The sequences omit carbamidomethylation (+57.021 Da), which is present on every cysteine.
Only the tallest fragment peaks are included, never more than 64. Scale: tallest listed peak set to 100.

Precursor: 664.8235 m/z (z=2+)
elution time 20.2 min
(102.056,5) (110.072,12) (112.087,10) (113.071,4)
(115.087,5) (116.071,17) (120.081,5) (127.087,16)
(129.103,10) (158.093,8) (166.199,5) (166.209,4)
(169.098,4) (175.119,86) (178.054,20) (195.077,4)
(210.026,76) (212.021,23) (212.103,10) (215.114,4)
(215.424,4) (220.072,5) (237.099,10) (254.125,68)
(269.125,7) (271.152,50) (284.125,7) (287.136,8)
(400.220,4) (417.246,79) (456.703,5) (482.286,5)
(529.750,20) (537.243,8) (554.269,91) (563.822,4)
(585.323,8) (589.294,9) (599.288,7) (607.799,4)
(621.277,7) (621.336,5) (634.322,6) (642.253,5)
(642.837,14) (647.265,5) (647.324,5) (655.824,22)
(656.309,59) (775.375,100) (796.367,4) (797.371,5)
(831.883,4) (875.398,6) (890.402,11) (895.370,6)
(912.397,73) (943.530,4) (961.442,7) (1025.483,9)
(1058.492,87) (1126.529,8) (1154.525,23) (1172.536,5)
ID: NRPADWGDIER
Assignment confidence: almost certain
Modifications: none
Explained intensity: 72%
Bonds covered: 10 of 10
Protein's organism: Candidatus Nitrospira
Precursor neutral mass: 1327.632 Da
Order not fixed by the main ion series: none
Assignments:
(102.056,5)[imm E] (110.072,12)[?] (112.087,10)[imm R-NH3] (113.071,4)[?]
(115.087,5)[?] (116.071,17)[?] (120.081,5)[?] (127.087,16)[?]
(129.103,10)[?] (158.093,8)[y1-NH3+] (166.199,5)[?] (166.209,4)[?]
(169.098,4)[internal PA] (175.119,86)[y1+] (178.054,20)[?] (195.077,4)[?]
(210.026,76)[?] (212.021,23)[?] (212.103,10)[?] (215.114,4)[?]
(215.424,4)[?] (220.072,5)[?] (237.099,10)[?] (254.125,68)[b2-NH3+]
(269.125,7)[b5-NH3++] (271.152,50)[b2+] (284.125,7)[internal PAD] (287.136,8)[y2-NH3+]
(400.220,4)[y3-NH3+] (417.246,79)[y3+] (456.703,5)[b8++] (482.286,5)[?]
(529.750,20)[y9++] (537.243,8)[b5-NH3+] (554.269,91)[b5+] (563.822,4)[?]
(585.323,8)[?] (589.294,9)[y5+] (599.288,7)[y10-NH3++] (607.799,4)[y10++]
(621.277,7)[?] (621.336,5)[?] (634.322,6)[?] (642.253,5)[internal PADWGD]
(642.837,14)[?] (647.265,5)[?] (647.324,5)[?] (655.824,22)[?]
(656.309,59)[precursor-NH3++] (775.375,100)[y6+] (796.367,4)[?] (797.371,5)[b7+]
(831.883,4)[?] (875.398,6)[?] (890.402,11)[y7+] (895.370,6)[b8-NH3+]
(912.397,73)[b8+] (943.530,4)[?] (961.442,7)[y8+] (1025.483,9)[b9+]
(1058.492,87)[y9+] (1126.529,8)[a10+] (1154.525,23)[b10+] (1172.536,5)[?]

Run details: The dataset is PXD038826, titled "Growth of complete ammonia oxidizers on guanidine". organism=Candidatus Nitrospira inopinata. The protease used was trypsin. Instrument and fragmentation method: Q Exactive HF, HCD.